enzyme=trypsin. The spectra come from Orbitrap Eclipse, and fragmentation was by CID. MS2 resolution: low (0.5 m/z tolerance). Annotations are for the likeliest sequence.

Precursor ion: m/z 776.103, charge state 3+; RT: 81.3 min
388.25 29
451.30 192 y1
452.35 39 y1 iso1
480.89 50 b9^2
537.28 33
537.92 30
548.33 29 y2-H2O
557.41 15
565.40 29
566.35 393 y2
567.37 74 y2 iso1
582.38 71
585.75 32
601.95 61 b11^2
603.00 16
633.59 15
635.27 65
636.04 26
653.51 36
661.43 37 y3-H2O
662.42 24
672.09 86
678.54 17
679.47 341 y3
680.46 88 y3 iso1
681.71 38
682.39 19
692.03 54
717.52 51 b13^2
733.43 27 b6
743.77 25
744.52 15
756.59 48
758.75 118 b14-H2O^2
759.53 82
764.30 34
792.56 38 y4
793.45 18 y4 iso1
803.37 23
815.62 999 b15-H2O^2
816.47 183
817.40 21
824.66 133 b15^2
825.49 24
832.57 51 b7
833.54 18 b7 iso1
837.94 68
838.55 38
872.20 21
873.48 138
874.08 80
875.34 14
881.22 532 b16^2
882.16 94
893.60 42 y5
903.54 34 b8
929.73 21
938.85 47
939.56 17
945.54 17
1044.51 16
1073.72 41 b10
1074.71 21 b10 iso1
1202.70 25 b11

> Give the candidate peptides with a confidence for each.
{"[TMTpro]-GSAAAAVAGLEC[Carbamidomethyl]ATLLDK[TMTpro]": "99%"}